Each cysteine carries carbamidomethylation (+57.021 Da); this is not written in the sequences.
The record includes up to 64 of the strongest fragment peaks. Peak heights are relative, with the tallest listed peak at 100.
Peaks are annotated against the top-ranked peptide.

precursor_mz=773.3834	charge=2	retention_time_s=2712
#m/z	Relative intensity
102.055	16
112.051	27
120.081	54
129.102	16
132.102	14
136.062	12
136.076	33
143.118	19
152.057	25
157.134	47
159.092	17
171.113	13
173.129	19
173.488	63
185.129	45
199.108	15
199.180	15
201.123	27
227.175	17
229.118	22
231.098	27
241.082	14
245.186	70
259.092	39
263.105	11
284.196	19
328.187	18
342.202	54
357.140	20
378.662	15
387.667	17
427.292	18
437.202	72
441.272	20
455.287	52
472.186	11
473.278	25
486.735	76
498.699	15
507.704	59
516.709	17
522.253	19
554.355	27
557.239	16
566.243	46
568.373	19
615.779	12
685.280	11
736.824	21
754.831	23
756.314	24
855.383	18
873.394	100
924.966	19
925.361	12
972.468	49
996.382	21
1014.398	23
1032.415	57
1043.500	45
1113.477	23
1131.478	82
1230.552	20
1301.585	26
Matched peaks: y1 +I 132.102; y2 +L 245.186; b2 +EE 259.092; b11 1032.415; b12 +V 1131.478; b13 +V 1230.552; b14 +A 1301.585; y2-H2O 227.175; b2-H2O 241.082; b11-H2O 1014.398; b12-H2O 1113.477; a1 102.055; a2 231.098; int(VAL) 284.196; int(PGSD) 357.140
Best hit: EEPGSDSGTTAVVALI
Match confidence: 0.90
Other candidates: -
Modified residues: none
Calculated mass: 1544.7570 Da
Error: -3.1 ppm
Matched intensity: 25%
Cleavages seen: 6 of 15
Organism: Homo sapiens
Cleavage: one end was not made by the enzyme
Residues whose order the peaks leave open: P3-A11

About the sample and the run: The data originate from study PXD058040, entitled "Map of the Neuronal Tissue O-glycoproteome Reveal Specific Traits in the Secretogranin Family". The sample comes from Homo sapiens. Sample conditions: strain: SH-SY5Y; material: conditioned culture medium (secretome); genotype: wild type; medium: serum-free RPMI. The sample was digested using trypsin. Mass spectrometer: Orbitrap Fusion. Fragmentation method: HCD.